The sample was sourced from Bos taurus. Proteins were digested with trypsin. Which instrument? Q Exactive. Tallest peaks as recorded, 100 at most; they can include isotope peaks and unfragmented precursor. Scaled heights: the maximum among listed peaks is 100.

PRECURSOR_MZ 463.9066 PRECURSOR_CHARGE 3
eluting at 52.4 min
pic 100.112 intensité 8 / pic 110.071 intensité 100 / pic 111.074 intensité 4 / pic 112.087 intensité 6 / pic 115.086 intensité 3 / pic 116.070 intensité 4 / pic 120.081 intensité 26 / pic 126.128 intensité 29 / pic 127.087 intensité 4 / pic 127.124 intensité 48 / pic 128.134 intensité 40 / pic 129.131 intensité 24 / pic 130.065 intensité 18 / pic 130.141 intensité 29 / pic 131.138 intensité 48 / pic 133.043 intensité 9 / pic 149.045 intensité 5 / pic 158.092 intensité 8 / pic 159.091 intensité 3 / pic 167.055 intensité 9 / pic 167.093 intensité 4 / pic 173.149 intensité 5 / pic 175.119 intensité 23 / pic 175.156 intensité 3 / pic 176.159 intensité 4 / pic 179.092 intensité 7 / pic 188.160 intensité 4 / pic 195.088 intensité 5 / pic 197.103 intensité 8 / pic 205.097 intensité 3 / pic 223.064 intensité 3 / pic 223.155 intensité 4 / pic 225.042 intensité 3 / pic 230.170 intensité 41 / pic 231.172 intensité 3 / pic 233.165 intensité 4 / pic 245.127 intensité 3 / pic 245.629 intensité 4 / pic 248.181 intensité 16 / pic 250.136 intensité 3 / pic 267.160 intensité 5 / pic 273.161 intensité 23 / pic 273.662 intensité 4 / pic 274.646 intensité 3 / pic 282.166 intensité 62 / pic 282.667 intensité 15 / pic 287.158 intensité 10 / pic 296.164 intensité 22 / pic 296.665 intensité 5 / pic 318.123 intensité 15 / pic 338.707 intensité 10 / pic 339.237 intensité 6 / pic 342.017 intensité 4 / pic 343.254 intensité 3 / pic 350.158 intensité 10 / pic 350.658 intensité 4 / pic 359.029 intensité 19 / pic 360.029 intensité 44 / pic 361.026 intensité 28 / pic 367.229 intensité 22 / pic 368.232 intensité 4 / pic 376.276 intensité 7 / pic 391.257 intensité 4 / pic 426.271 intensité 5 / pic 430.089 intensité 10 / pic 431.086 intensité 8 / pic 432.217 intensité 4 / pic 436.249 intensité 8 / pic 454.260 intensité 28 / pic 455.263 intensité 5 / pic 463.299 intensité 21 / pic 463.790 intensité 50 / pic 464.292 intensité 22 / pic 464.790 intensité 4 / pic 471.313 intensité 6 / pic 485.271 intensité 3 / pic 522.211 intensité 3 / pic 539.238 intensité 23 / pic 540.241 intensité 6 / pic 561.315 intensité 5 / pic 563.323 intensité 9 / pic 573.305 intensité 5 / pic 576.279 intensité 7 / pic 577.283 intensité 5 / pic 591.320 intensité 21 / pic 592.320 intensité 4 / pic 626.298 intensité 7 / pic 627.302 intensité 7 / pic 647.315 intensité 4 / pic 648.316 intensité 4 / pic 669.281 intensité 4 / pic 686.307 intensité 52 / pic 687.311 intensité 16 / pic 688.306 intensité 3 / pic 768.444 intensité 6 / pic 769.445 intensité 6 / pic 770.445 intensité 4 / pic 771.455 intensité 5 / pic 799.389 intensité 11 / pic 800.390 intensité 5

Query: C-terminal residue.
Arginine, R.

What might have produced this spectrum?
(+229.16)-HSHIFGFC(+57.02)R (prob. 99%)

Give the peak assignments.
{"110.071": "immonium H", "111.074": "immonium H+i", "112.087": "immonium R-NH3", "120.081": "immonium F", "126.128": "tag reporter", "127.124": "tag reporter", "128.134": "tag reporter", "129.131": "tag reporter", "130.141": "tag reporter", "131.138": "tag reporter", "133.043": "immonium C(cam)", "158.092": "y1-NH3", "175.119": "y1", "205.097": "int(FG)", "230.170": "cleaved tag", "231.172": "cleaved tag+i", "287.158": "b3-H2O^2", "296.164": "b3^2", "296.665": "b3^2+i", "318.123": "y2-NH3", "339.237": "a1", "367.229": "b1", "368.232": "b1+i", "436.249": "b2-H2O", "454.260": "b2", "455.263": "b2+i", "522.211": "y4-NH3", "539.238": "y4", "540.241": "y4+i", "563.323": "a3", "573.305": "b3-H2O", "591.320": "b3", "592.320": "b3+i", "669.281": "y5-NH3", "686.307": "y5", "687.311": "y5+i", "799.389": "y6", "800.390": "y6+i"}

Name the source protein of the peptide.
Histidine-rich glycoprotein (BTHRG, Q9BGU1), residues 214 to 222 (shared; other genes: 2).

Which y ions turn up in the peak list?
y1, y4, y5 and y6.

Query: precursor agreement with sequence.
By calculation the m/z is 463.9064, which means an error of +0.4 ppm.

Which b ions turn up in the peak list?
b1, b2 and b3.